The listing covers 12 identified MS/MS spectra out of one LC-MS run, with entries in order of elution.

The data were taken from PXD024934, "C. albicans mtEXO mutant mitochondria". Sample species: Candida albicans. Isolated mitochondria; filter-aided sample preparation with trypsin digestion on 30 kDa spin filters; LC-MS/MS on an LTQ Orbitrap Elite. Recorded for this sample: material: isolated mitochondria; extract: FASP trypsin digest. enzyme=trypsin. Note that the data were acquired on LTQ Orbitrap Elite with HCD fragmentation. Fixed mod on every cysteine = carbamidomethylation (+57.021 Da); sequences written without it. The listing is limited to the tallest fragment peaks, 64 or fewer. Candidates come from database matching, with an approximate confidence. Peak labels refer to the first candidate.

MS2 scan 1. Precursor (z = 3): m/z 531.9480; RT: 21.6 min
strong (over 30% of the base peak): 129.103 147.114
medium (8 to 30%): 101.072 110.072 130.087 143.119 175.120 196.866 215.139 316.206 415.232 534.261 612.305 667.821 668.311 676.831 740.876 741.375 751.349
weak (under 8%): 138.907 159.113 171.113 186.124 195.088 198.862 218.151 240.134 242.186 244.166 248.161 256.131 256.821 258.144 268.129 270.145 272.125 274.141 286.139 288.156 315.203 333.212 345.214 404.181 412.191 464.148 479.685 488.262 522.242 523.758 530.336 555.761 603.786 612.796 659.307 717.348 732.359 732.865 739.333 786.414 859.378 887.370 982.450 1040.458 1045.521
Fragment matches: 129.103 y1-H2O; 147.114 y1; 676.831 y11++; 741.375 y12++ isotope; 130.087 y1-NH3; 740.876 y12++; 667.821 y11-H2O++; 612.305 y10++; 668.311 y11-NH3++; 101.072 Imm-Q; 258.144 y2-NH3; 739.333 y6; 242.186 b2; 982.450 y8; 555.761 y9++; 603.786 y10-NH3++; 732.865 y12-NH3++ isotope; 732.359 y12-NH3++
Best match: LKELQDKENQAQK with a sodium ion in place of a proton (+21.982 Da) (unlocalised) (good, 90%)
Taxon: Candida albicans
Precursor neutral mass: 1592.822 Da

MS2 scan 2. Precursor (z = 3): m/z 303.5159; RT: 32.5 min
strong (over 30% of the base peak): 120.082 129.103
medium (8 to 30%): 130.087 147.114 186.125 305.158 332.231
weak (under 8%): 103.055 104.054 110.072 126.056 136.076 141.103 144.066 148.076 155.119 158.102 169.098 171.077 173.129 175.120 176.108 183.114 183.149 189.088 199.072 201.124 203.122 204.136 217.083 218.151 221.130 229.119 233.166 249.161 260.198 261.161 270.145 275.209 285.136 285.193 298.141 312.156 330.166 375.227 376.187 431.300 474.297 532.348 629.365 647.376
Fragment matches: 120.082 Imm-F; 129.103 y1-H2O; 186.125 int GK; 147.114 y1; 332.231 y3; 130.087 y1-NH3; 233.166 a2; 647.376 y6; 431.300 y4; 532.348 y5; 201.124 int TV; 217.083 int DT; 173.129 int TV-CO; 189.088 int DT-CO; 229.119 int LD; 183.114 int TV-H2O; 275.209 y2; 261.161 b2; 629.365 y6-H2O; 376.187 b3; 199.072 int DT-H2O; 285.193 int VGK; 312.156 int LDT-H2O; 330.166 int LDT
Best match: FLDTVGKK at M+1 (firm, 99%)
Share of listed intensity explained: 76%
Taxon: Candida albicans
Precursor neutral mass: 907.526 Da (M+1 peak)

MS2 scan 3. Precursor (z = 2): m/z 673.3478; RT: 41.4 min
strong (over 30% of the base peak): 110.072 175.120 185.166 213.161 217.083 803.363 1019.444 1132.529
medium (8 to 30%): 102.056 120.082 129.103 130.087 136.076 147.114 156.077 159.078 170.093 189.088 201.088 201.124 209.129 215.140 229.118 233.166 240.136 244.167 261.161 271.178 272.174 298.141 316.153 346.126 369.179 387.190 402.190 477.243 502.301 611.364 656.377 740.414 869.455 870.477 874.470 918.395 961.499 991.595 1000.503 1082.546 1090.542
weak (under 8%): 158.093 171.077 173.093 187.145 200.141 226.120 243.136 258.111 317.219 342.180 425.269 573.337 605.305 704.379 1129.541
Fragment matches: 803.363 y7; 185.166 a2; 213.161 b2; 175.120 y1; 1019.444 y9; 1132.529 y10; 477.243 y4; 918.395 y8; 402.190 y7++; 158.093 y1-NH3
Best match: VIITDPNDSTNR at M+1 (firm, 99%)
Share of listed intensity explained: 38%
Taxon: Candida albicans
Precursor neutral mass: 1344.681 Da (M+1 peak)

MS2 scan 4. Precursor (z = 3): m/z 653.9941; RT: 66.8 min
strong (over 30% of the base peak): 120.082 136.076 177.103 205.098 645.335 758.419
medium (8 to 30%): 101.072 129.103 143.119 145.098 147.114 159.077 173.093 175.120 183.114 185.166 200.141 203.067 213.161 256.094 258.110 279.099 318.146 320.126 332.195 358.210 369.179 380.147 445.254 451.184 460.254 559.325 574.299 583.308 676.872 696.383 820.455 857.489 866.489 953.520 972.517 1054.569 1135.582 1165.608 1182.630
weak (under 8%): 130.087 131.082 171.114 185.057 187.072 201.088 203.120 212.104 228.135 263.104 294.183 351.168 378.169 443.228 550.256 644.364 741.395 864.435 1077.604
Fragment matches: 177.103 a2; 120.082 Imm-F; 205.098 b2; 129.103 y1-H2O; 1054.569 y10; 953.520 y9; 101.072 Imm-Q; 696.383 y6; 147.114 y1; 320.126 b3; 332.195 y3; 460.254 y4; 866.489 y8; 583.308 y11-NH3++; 676.872 y13++; 559.325 y5; 1165.608 y11-NH3; 1182.630 y11; 258.110 int AEG; 130.087 y1-NH3; 443.228 y4-NH3; 741.395 y14++
Best match: GFDSAEGLQTSGLHVQGQK at M+1 (firm, 99%)
Share of listed intensity explained: 44%
Taxon: Candida albicans
Precursor neutral mass: 1958.960 Da (M+1 peak)

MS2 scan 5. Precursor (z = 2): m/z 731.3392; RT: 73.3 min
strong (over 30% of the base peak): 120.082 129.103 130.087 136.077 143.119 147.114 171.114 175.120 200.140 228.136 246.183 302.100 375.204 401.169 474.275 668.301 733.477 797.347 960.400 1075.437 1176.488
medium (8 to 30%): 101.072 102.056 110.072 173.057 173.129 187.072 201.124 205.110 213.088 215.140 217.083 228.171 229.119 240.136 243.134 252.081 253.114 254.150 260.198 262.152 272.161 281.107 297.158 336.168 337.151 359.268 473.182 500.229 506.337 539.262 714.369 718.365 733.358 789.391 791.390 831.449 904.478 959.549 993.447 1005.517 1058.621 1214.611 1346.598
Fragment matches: 1176.488 y9; 171.114 b2; 136.077 Imm-Y; 1075.437 y8; 143.119 a2; 797.347 y6; 175.120 y1; 668.301 y5; 1346.598 y11; 539.262 y4; 102.056 Imm-E; 272.161 int GIT; 262.152 y2; 254.150 int GIT-H2O
Best match: IGITDYEEYNSR at M+2 (good, 90%)
Share of listed intensity explained: 28%
Taxon: Candida albicans
Precursor neutral mass: 1460.664 Da (M+2 peak)

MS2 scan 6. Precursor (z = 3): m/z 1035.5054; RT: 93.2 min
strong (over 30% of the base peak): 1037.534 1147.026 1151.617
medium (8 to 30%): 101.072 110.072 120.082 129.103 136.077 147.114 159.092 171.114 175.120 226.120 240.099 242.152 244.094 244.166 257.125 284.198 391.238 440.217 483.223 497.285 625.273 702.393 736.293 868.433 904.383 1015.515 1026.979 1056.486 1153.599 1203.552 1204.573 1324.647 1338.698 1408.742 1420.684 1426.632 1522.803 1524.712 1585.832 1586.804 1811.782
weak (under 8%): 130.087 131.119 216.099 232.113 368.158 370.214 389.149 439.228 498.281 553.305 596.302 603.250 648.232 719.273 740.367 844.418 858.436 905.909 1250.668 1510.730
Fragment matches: 1147.026 y18++; 868.433 y7; 242.152 b2; 1203.552 y19++; 101.072 Imm-Q; 129.103 y1-H2O; 120.082 Imm-F; 147.114 y1; 483.223 int PQEQ; 244.166 y2; 110.072 Imm-H; 391.238 y3; 1015.515 y8; 625.273 int PEHNF; 905.909 y14++; 130.087 y1-NH3; 370.214 b3
Best match: IQQQSILPQEQPCCQLHFPEHNFPK at M+1 (good, 90%)
Share of listed intensity explained: 27%
Taxon: Candida albicans
Precursor neutral mass: 3103.494 Da (M+1 peak)

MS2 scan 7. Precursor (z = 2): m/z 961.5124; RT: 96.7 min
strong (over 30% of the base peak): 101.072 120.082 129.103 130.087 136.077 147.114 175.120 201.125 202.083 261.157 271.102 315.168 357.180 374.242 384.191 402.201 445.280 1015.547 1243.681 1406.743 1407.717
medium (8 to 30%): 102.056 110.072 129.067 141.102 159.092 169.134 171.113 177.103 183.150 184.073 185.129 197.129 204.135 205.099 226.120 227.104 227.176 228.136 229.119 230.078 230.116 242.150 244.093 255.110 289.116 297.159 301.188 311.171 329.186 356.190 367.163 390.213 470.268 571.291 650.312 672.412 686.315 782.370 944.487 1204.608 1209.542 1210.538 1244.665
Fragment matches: 136.077 Imm-Y; 129.103 y1-H2O; 261.157 y2; 445.280 y4; 147.114 y1; 201.125 b2; 384.191 b4-H2O; 1406.743 y12; 402.201 b4; 1243.681 y11; 101.072 Imm-Q; 374.242 y3; 130.087 y1-NH3; 315.168 b3; 297.159 b3-H2O; 289.116 int SNS; 672.412 y6; 311.171 int LSQ-H2O; 329.186 int LSQ
Best match: ISNSLYDLSQQNIAINK at M+1 (firm, 99%)
Share of listed intensity explained: 44%
Taxon: Candida albicans
Precursor neutral mass: 1921.010 Da (M+1 peak)

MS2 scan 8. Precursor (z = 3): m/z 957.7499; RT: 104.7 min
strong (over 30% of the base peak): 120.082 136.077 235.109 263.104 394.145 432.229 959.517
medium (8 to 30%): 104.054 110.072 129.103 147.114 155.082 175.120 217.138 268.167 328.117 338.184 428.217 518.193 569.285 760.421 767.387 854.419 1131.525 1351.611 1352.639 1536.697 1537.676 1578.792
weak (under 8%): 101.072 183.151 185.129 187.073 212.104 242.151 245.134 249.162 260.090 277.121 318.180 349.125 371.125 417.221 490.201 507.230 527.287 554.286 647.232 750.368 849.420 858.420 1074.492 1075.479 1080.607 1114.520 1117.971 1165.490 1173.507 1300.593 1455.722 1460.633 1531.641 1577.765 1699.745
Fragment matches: 263.104 b2; 235.109 a2; 432.229 y4; 394.145 b3; 136.077 Imm-Y; 120.082 Imm-F; 104.054 Imm-M; 110.072 Imm-H; 767.387 y7; 129.103 y1-H2O; 1351.611 y13; 1131.525 y11; 1536.697 y15; 854.419 y8; 147.114 y1; 217.138 int MI-CO; 569.285 y5; 1117.971 y21++; 1173.507 y22-NH3++; 101.072 Imm-Q; 750.368 y7-NH3; 1699.745 y16; 242.151 int IQ; 1074.492 y10; 318.180 y3; 245.134 int MI; 507.230 b4; 277.121 int FE; 260.090 int SGD
Best match: DFMIQSGDFEYGQGYGGYSPTHNNGK at M+2 (firm, 98%)
Share of listed intensity explained: 65%
Taxon: Candida albicans
Precursor neutral mass: 2870.228 Da (M+2 peak)

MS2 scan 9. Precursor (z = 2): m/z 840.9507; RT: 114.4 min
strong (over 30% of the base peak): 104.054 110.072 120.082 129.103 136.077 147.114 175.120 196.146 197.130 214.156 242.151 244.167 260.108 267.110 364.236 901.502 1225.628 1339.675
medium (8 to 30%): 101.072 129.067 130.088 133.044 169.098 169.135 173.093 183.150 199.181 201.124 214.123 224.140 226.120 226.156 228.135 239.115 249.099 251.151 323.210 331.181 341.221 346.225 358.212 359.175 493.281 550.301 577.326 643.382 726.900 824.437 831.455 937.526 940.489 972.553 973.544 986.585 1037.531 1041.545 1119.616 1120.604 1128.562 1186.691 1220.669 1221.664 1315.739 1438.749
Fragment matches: 214.156 a2; 120.082 Imm-F; 1225.628 y10; 136.077 Imm-Y; 242.151 b2; 175.120 y1; 1339.675 y11; 1438.749 y12; 101.072 a1; 224.140 b2-H2O; 341.221 b3; 940.489 y7; 323.210 b3-H2O; 1041.545 y8; 550.301 y4
Best match: QIVNPSTYNIIFDR at M+1 (firm, 99%)
Share of listed intensity explained: 32%
Taxon: Candida albicans
Precursor neutral mass: 1679.887 Da (M+1 peak)

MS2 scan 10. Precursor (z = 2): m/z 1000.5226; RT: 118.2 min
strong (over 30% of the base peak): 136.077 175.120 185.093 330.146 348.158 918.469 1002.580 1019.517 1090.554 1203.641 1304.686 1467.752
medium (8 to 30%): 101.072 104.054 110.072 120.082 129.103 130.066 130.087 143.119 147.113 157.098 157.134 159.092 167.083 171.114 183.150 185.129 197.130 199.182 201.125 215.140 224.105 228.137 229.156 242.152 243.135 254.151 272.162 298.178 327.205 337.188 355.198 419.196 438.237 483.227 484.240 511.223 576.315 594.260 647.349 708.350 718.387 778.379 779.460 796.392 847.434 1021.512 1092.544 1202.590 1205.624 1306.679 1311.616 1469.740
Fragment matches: 1090.554 y11; 136.077 Imm-Y; 1019.517 y10; 1304.686 y13; 1467.752 y14; 1203.641 y12; 330.146 int PSY-H2O; 348.158 int PSY; 918.469 y9; 175.120 y1; 718.387 y7; 847.434 y8; 511.223 int PSYY; 185.129 b2; 778.379 b7-H2O; 576.315 y5; 157.134 a2; 796.392 b7; 298.178 int LPS; 647.349 y6
Best match: ALPSYYTLATAEAASNLSR at M+1 (good, 95%) / ALSPYYTLATAEAASNLSR at M+1 (speculative, 5%)
The order of two neighbouring residues is in doubt.
Share of listed intensity explained: 47%
Taxon: Candida albicans
Precursor neutral mass: 1999.031 Da (M+1 peak)

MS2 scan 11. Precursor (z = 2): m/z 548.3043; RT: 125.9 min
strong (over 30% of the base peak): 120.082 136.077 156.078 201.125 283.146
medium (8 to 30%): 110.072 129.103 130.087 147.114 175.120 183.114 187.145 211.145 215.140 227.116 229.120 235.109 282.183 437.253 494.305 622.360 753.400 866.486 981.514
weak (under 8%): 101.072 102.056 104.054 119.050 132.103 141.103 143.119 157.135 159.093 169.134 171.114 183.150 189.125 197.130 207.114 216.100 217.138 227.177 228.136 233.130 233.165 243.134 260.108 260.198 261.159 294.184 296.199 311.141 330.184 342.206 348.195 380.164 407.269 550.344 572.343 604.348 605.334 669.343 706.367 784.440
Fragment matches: 120.082 Imm-F; 201.125 a2; 229.120 b2; 129.103 y1-H2O; 147.114 y1; 753.400 y6; 981.514 y8; 494.305 y4; 866.486 y7; 130.087 y1-NH3; 622.360 y5; 101.072 Imm-Q; 260.198 y2; 605.334 y5-NH3; 104.054 Imm-M; 407.269 y3; 342.206 b3; 348.195 int SFL; 330.184 int SFL-H2O; 604.348 y5-H2O
Best match: LDLMQSFLK at M+1 (firm, 99%)
Share of listed intensity explained: 41%
Taxon: Candida albicans
Precursor neutral mass: 1094.594 Da (M+1 peak)

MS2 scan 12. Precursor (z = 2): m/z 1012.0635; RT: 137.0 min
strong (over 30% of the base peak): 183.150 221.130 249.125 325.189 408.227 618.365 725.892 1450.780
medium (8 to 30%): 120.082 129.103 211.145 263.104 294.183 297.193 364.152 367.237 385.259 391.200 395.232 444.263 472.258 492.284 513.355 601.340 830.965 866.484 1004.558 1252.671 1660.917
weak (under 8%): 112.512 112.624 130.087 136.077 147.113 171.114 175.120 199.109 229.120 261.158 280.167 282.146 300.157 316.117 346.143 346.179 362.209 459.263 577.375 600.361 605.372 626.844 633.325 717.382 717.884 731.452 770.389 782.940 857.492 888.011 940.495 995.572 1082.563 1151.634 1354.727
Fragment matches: 249.125 b2; 221.130 a2; 725.892 y12++; 1450.780 y12; 1660.917 y14; 120.082 Imm-F; 1252.671 y10; 385.259 y3; 1004.558 y8; 830.965 y14++; 513.355 y4; 1151.634 y9; 282.146 int PTT-H2O; 362.209 b3; 175.120 y1; 857.492 y7; 459.263 b4; 717.884 y12-NH3++ isotope; 300.157 int PTT; 626.844 y10++; 717.382 y12-NH3++
Best match: TFIPLPTTFFNTEKPIR at M+1 (firm, 99%)
Share of listed intensity explained: 39%
Taxon: Candida albicans
Precursor neutral mass: 2022.112 Da (M+1 peak)